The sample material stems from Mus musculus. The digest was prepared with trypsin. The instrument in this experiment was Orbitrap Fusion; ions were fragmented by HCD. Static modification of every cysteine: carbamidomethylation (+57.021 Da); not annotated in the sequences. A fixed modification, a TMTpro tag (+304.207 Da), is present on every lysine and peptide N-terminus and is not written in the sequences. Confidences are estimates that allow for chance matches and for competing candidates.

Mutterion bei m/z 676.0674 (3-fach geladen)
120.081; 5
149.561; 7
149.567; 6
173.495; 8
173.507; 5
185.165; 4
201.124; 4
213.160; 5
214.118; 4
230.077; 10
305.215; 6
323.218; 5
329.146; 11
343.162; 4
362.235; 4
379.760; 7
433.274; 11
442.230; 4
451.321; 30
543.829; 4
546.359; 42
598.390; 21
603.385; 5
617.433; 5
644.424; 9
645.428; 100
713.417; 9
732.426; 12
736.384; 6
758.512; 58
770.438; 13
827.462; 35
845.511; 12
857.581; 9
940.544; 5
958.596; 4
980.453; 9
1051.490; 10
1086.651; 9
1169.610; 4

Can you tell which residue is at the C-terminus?
K (lysine).

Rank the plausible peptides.
GALVIVNDLGGDFK 0.99

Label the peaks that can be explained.
451.321 (y(1)), 598.390 (y(2)), 713.417 (y(3)), 770.438 (y(4)), 827.462 (y(5)), 940.544 (y(6)), 1169.610 (y(8)), 362.235 (b(1)), 433.274 (b(2)), 546.359 (b(3)), 645.428 (b(4)), 758.512 (b(5)), 857.581 (b(6)), 1086.651 (b(8)), 617.433 (a(4)), 185.165 (internal LV-CO), 213.160 (internal LV), 214.118 (internal VN), 230.077 (internal ND), 329.146 (internal VND), 343.162 (internal NDL), 442.230 (internal IVND), 120.081 (Imm-F), 305.215 (cleaved tag)